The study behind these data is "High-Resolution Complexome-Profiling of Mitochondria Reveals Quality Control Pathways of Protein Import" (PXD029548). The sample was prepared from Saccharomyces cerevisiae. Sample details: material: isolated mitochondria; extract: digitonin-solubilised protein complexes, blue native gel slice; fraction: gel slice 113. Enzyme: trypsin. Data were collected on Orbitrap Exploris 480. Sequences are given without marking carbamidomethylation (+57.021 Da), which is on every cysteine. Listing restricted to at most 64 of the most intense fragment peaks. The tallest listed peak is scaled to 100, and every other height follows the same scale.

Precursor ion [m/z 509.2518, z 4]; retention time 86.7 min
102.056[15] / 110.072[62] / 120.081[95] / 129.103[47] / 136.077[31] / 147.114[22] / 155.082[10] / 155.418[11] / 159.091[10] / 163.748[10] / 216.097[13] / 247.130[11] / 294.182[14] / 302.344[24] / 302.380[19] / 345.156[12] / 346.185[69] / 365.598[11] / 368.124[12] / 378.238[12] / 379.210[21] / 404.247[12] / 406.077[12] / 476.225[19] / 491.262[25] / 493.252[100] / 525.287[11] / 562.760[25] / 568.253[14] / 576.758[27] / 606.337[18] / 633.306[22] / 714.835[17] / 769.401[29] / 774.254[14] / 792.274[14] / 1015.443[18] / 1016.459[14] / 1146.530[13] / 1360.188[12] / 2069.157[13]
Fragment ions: 346.185 -> y3; 493.252 -> y4; 247.130 -> y4²⁺; 606.337 -> y5; 769.401 -> y6; 1015.443 -> b8; 576.758 -> b9²⁺; 633.306 -> b10²⁺; 714.835 -> b11²⁺; 476.225 -> y4-NH3; 525.287 -> b4-NH3; 102.056 -> imm E; 110.072 -> imm H; 120.081 -> imm F; 136.077 -> imm Y; 159.091 -> imm W
Interpretation: KLWNENDDHLYIFGRN (prob. 90%)
Calculated mass: 2032.9755 Da | Share of listed intensity explained: 58% | Bonds covered: 6 of 15 | Order not fixed by the main ion series: K1-D8, G14-N16